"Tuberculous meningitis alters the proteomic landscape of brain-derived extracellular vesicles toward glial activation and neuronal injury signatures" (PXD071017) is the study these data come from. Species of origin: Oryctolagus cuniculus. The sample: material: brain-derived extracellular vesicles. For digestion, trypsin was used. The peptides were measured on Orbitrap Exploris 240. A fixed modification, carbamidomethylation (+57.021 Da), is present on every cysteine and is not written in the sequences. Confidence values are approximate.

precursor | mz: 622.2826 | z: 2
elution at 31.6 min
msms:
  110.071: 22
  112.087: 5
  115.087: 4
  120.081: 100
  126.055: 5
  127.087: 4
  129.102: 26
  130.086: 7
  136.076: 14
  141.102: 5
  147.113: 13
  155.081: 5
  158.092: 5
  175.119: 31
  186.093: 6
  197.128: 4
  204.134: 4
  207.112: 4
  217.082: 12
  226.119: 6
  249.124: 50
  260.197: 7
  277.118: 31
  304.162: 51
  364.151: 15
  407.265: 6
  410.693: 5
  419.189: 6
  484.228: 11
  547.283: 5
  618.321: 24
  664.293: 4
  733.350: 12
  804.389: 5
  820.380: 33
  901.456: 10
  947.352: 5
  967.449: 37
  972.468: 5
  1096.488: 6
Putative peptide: FEFSDAKDER 99%
Mods: none; Molecular formula: C54H78N14O20; Calculated mass: 1242.5517 Da; Precursor mass error: -0.8 ppm; Intensity explained: 70%; Cleavages seen: 9 of 9; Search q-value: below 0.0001; From protein: Microtubule associated protein 1B (MAP1B, A0A5F9DI35); Species: Oryctolagus cuniculus; Order not fixed by the main ion series: none
Explained peaks: 112.087 imm R-NH3 | 120.081 imm F | 158.092 y1-NH3 | 175.119 y1 | 249.124 a2 | 277.118 b2 | 304.162 y2 | 364.151 EFS internal | 410.693 y7++ | 419.189 y3 | 484.228 y8++ | 547.283 y4 | 618.321 y5 | 733.350 y6 | 820.380 y7 | 967.449 y8 | 1096.488 y9